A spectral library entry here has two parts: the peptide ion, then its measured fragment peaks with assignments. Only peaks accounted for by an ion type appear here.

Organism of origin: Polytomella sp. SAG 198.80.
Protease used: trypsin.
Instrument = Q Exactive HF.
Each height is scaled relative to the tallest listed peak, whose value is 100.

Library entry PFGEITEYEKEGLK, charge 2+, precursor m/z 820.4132
120.081:2 [imm(F)]
129.102:2 [y1-H2O]
147.113:2 [y1]
215.139:2 [int IT]
217.133:14 [a2]
245.128:6 [b2]
300.156:2 [int GEI]
302.150:6 [b3]
317.218:3 [y3]
334.140:6 [int FGE]
403.198:7 [a4]
428.250:3 [y4-H2O]
431.192:21 [b4]
446.261:6 [y4]
516.285:4 [a5]
523.206:3 [int TEYE]
544.279:4 [b5]
550.248:2 [int EYEK]
574.356:14 [y5]
627.316:2 [b6-H2O]
645.321:3 [b6]
698.352:8 [y12^2]
703.398:12 [y6]
771.885:4 [y13^2]
866.464:29 [y7]
977.484:4 [y8-H2O]
995.501:24 [y8]
1096.550:88 [y9]
1209.631:49 [y10]
1338.664:12 [y11]
1395.696:100 [y12]
1542.772:37 [y13]
Estimated confidence: 0.99

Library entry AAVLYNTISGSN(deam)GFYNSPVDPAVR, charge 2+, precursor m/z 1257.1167
175.118:2 [y1]
197.127:1 [int PV]
242.149:7 [b3]
327.236:2 [a4]
355.233:6 [b4]
361.149:2 [int YNT-H2O]
379.162:2 [int YNT]
391.195:1 [int LYN]
425.250:2 [y4-NH3]
442.276:100 [y4]
490.301:2 [a5]
492.244:2 [int LYNT]
518.296:3 [b5]
557.304:5 [y5]
715.366:8 [b7-H2O]
733.381:4 [b7]
753.422:21 [y7]
840.451:16 [y8]
954.495:14 [y9]
1117.555:14 [y10]
1321.650:93 [y12]
1436.677:41 [y13]
1523.698:15 [y14]
1580.719:46 [y15]
1667.761:99 [y16]
1780.842:22 [y17]
1995.927:23 [y19]
Estimated confidence: 0.99

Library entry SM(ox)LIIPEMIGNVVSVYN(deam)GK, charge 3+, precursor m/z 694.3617
102.055:2 [imm(E)]
104.053:2 [imm(M)]
129.102:6 [y1-H2O]
130.086:3 [y1-NH3]
136.076:10 [imm(Y)]
143.118:4 [int IG-CO]
147.113:4 [y1]
171.112:5 [int IG]
204.135:5 [y2]
211.143:3 [int IP]
235.075:8 [b2]
319.160:19 [y3]
348.158:24 [b3]
358.145:7 [int PEM]
433.250:12 [a4]
461.242:33 [b4]
482.226:36 [y4]
574.319:21 [b5]
668.321:36 [y6]
767.389:56 [y7]
1037.515:100 [y10]
Estimated confidence: 0.99